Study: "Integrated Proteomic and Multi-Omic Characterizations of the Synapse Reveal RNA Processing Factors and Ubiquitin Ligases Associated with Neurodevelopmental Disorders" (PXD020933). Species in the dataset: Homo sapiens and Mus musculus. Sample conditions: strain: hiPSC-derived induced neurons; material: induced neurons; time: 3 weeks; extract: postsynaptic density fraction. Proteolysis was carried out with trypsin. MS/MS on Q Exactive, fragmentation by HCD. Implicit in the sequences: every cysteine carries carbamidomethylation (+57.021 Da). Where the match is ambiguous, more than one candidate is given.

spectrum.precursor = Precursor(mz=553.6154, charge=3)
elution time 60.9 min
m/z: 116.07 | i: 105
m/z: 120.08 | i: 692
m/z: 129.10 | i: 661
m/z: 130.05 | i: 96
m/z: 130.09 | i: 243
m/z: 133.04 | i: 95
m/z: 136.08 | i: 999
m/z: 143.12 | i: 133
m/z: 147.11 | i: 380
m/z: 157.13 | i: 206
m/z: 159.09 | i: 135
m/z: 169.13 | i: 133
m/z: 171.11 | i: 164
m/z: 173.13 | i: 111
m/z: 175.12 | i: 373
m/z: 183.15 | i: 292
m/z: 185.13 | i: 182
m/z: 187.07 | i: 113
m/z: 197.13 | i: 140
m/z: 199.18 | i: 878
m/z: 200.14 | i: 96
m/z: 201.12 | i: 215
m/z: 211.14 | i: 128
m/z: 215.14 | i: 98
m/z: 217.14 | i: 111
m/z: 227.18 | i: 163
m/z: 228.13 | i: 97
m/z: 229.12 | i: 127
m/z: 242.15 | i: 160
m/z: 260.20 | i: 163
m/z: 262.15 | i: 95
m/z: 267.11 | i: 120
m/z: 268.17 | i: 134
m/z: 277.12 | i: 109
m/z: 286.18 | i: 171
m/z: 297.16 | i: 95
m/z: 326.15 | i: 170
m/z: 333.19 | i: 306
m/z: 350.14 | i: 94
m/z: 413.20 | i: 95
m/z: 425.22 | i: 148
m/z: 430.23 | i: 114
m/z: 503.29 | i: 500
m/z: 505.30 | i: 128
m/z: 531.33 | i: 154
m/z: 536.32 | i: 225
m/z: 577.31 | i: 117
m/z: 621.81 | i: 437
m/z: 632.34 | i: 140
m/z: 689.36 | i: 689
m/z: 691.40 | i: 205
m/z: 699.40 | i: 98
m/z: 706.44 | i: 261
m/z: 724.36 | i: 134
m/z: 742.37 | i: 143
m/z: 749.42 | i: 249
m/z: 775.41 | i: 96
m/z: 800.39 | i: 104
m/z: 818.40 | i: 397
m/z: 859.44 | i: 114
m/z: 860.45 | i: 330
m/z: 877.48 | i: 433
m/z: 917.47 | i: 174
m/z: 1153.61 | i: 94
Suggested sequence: LATMPPMVEGEGLASR (prob. 0.99)
Modified residues: none
Error: +4.6 ppm
Explained intensity: 32%
Stretches of unproven order: L1-A2, P5-M7, G12-L13
Ion assignments:
157.13 → a2
175.12 → y1
185.13 → b2
242.15 → internal GLA
262.15 → y2
268.17 → b3-H2O
286.18 → b3
326.15 → internal MPP
333.19 → y3
425.22 → internal PPMV
503.29 → y5
621.81 → y12^2
632.34 → y6
689.36 → y7
724.36 → b7-H2O
742.37 → b7
800.39 → y8-H2O
818.40 → y8
917.47 → y9